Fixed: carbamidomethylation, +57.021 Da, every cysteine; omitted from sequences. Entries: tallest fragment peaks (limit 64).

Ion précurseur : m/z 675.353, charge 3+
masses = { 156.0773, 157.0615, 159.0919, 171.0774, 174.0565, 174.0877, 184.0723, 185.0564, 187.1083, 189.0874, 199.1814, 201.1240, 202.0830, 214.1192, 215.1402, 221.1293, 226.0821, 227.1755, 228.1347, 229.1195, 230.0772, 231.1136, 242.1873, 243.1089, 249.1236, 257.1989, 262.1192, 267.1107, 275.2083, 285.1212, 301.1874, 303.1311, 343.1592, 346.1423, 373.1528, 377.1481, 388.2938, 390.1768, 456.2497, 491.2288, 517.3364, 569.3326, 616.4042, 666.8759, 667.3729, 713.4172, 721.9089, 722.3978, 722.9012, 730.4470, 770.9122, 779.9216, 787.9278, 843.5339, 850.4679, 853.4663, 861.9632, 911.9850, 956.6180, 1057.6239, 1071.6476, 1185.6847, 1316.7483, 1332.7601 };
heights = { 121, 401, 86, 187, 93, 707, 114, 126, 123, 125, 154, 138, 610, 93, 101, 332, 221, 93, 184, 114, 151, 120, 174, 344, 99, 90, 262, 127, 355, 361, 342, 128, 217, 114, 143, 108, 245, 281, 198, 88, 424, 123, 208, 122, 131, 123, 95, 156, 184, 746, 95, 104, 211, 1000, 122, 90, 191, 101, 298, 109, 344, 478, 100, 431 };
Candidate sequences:
* NSTFNQFNDILNVELKK | confident
PTMs: none
Molecular formula: C90H142N24O29
Theoretical neutral mass: 2023.0375 Da
Intensity explained: 78%
Bonds covered: 13 of 16
Assignments: 843.53 (y7), 730.45 (y6), 174.09 (a2), 202.08 (b2), 1185.68 (y10), 1332.76 (y11), 517.34 (y4), 285.12 (b3-H2O), 275.21 (y2), 243.11 (NQ internal), 1071.65 (y9), 221.13 (TF-CO internal), 956.62 (y8), 390.18 (FNQ internal), 262.12 (FN internal), 388.29 (y3), 787.93 (y13²⁺), 616.40 (y5), 456.25 (NDIL internal), 171.08 (ST-H2O internal), 228.13 (LN internal), 722.90 (y12-NH3²⁺+i), 242.19 (LK internal), 722.40 (y12-NH3²⁺), 199.18 (IL-CO internal), 230.08 (ND internal), 201.12 (DI-CO internal), 667.37 (y11²⁺+i), 303.13 (b3), 185.06 (b2-NH3), 189.09 (ST internal), 713.42 (y6-NH3), 666.88 (y11²⁺), 231.11 (TF-H2O internal), 229.12 (DI internal), 184.07 (b2-H2O), 377.15 (FND internal), 911.99 (y15²⁺), 249.12 (TF internal), 721.91 (y12-H2O²⁺), 227.18 (IL internal), 214.12 (NV internal), 257.20 (y2-H2O), 491.23 (TFNQ internal)

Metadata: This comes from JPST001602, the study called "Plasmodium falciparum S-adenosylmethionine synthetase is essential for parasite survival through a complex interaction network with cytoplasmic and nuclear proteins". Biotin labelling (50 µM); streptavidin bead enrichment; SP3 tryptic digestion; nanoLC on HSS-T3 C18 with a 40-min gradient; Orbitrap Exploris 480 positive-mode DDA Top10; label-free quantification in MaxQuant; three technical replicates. Sample details: organism: Plasmodium falciparum; strain: NF54; extract: streptavidin pull-down of biotinylated proteins; method: nanoLC-MS/MS Orbitrap Exploris 480 DDA positive mode. The peptides come from proteins digested with trypsin. Fragmented by HCD.